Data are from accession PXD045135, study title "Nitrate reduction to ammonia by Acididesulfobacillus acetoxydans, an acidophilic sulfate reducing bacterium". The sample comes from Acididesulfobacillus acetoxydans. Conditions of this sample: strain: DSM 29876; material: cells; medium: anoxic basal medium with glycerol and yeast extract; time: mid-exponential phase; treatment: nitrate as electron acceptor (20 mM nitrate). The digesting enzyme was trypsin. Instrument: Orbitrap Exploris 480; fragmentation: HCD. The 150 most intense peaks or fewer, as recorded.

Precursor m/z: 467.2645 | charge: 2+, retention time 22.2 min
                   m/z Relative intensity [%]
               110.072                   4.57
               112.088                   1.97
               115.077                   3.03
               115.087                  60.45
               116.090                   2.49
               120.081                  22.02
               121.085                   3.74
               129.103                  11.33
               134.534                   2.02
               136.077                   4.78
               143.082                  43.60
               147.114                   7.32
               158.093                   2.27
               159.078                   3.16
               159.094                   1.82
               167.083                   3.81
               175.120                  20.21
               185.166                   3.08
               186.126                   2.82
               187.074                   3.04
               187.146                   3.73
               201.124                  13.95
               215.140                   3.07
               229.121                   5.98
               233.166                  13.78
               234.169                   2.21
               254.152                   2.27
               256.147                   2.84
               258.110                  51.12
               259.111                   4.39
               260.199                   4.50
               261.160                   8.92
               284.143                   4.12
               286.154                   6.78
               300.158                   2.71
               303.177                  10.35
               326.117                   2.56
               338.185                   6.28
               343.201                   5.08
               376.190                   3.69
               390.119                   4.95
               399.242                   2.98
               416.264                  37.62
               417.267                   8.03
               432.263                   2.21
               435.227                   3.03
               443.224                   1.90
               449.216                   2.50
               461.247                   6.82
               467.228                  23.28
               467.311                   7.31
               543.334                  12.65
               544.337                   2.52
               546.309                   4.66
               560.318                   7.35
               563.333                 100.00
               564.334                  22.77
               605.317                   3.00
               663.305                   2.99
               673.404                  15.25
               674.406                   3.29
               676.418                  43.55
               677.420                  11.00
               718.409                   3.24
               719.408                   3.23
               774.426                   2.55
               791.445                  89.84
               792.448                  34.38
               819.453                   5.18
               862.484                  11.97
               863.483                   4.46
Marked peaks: 563.333 = y4 | 791.445 = y6 | 115.087 = a2 | 258.110 = b3 | 143.082 = b2 | 676.418 = y5 | 416.264 = y3 | 792.448 = y6 M+1 | 564.334 = y4 M+1 | 120.081 = imm(F) | 175.120 = y1 | 201.124 = internal-DL-CO | 233.166 = internal-LF-CO | 862.484 = y7 | 677.420 = y5 M+1 | 303.177 = y2 | 261.160 = internal-LF | 417.267 = y3 M+1 | 286.154 = y2-NH3 | 229.121 = internal-DL | 546.309 = y4-NH3 | 863.483 = y7 M+1 | 259.111 = b3 M+1 | 121.085 = imm(F) M+1 | 376.190 = internal-DLF | 159.078 = internal-AD-CO | 187.074 = internal-AD | 300.158 = internal-ADL | 116.090 = a2 M+1 | 158.093 = y1-NH3 | 234.169 = internal-LF-CO M+1 | 112.088 = imm(R-NH3)
ID: AADLFLQR
Assignment confidence: 0.99
Competing matches: none close
Mods: none; Elemental formula: C42H68N12O12; Calculated mass: 932.5080 Da; Mass error: +6.9 ppm; Bonds covered: 7 of 7; Order not shown by the fragments: none